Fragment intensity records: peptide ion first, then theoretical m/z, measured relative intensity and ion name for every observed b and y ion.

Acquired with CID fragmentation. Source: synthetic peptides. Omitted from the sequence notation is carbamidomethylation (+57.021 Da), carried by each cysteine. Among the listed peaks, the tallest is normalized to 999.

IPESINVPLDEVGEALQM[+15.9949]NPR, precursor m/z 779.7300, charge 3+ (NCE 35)
m/z=272.172, I=160 (y2)
m/z=331.158, I=30 (y5^2)
m/z=340.187, I=20 (b3)
m/z=386.215, I=360 (y3)
m/z=387.700, I=190 (y6^2)
m/z=423.219, I=40 (y7^2)
m/z=427.219, I=30 (b4)
m/z=487.740, I=60 (y8^2)
m/z=516.251, I=110 (y9^2)
m/z=533.250, I=360 (y4)
m/z=540.303, I=80 (b5)
m/z=565.785, I=60 (y10^2)
m/z=630.306, I=30 (y11^2)
m/z=654.346, I=160 (b6)
m/z=661.309, I=639 (y5)
m/z=687.820, I=50 (y12^2)
m/z=744.362, I=110 (y13^2)
m/z=753.414, I=999 (b7)
m/z=774.393, I=30 (y6)
m/z=792.888, I=210 (y14^2)
m/z=842.422, I=50 (y15^2)
m/z=845.430, I=200 (y7)
m/z=850.467, I=30 (b8)
m/z=899.444, I=80 (y16^2)
m/z=955.986, I=60 (y17^2)
m/z=963.551, I=90 (b9)
m/z=974.472, I=90 (y8)
m/z=999.502, I=50 (y18^2)
m/z=1031.494, I=220 (y9)
m/z=1064.023, I=30 (y19^2)
m/z=1078.578, I=50 (b10)
m/z=1112.549, I=30 (y20^2)
m/z=1130.562, I=20 (y10)
m/z=1207.620, I=200 (b11)
m/z=1306.689, I=170 (b12)
m/z=1363.710, I=50 (b13)
m/z=1492.753, I=60 (b14)
m/z=1563.790, I=60 (b15)
m/z=1676.874, I=50 (b16)

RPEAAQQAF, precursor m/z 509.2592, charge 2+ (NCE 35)
m/z=166.086, I=80 (y1)
m/z=237.123, I=70 (y2)
m/z=254.161, I=20 (b2)
m/z=263.143, I=100 (b5^2)
m/z=327.172, I=20 (b6^2)
m/z=365.182, I=30 (y3)
m/z=383.204, I=10 (b3)
m/z=391.201, I=180 (b7^2)
m/z=426.720, I=999 (b8^2)
m/z=454.241, I=20 (b4)
m/z=493.241, I=30 (y4)
m/z=525.278, I=30 (b5)
m/z=653.337, I=60 (b6)
m/z=764.357, I=10 (y7)
m/z=781.395, I=140 (b7)
m/z=852.432, I=130 (b8)

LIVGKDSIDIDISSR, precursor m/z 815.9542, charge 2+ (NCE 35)
m/z=262.151, I=10 (y2)
m/z=326.244, I=20 (b3)
m/z=349.183, I=90 (y3)
m/z=357.213, I=10 (b7^2)
m/z=383.265, I=20 (b4)
m/z=462.267, I=350 (y4)
m/z=503.264, I=10 (y9^2)
m/z=511.360, I=50 (b5)
m/z=527.811, I=50 (b10^2)
m/z=560.778, I=20 (y10^2)
m/z=577.294, I=150 (y5)
m/z=585.324, I=10 (b11^2)
m/z=624.825, I=120 (y11^2)
m/z=626.387, I=140 (b6)
m/z=641.866, I=20 (b12^2)
m/z=653.336, I=350 (y12^2)
m/z=685.382, I=160 (b13^2)
m/z=690.378, I=360 (y6)
m/z=702.870, I=999 (y13^2)
m/z=713.419, I=90 (b7)
m/z=728.898, I=30 (b14^2)
m/z=759.412, I=130 (y14^2)
m/z=805.405, I=300 (y7)
m/z=826.503, I=70 (b8)
m/z=918.489, I=130 (y8)
m/z=941.530, I=190 (b9)
m/z=1005.521, I=320 (y9)
m/z=1054.614, I=70 (b10)
m/z=1120.548, I=559 (y10)
m/z=1169.641, I=210 (b11)
m/z=1248.643, I=60 (y11)
m/z=1282.725, I=50 (b12)
m/z=1305.664, I=160 (y12)
m/z=1404.733, I=80 (y13)
m/z=1456.789, I=30 (b14)

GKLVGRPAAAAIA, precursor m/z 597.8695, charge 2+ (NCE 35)
m/z=186.124, I=20 (b2)
m/z=203.139, I=20 (y2)
m/z=299.208, I=20 (b3)
m/z=370.724, I=20 (y8^2)
m/z=398.276, I=50 (b4)
m/z=399.235, I=10 (y9^2)
m/z=425.767, I=30 (b9^2)
m/z=455.298, I=30 (b5)
m/z=461.285, I=90 (b10^2)
m/z=496.804, I=460 (b11^2)
m/z=505.311, I=80 (y11^2)
m/z=553.346, I=999 (b12^2)
m/z=569.359, I=40 (y12^2)
m/z=584.340, I=30 (y7)
m/z=611.399, I=70 (b6)
m/z=708.452, I=10 (b7)
m/z=740.441, I=10 (y8)
m/z=779.489, I=50 (b8)
m/z=797.463, I=120 (y9)
m/z=850.526, I=50 (b9)
m/z=896.531, I=80 (y10)
m/z=921.563, I=50 (b10)
m/z=992.600, I=120 (b11)
m/z=1009.615, I=90 (y11)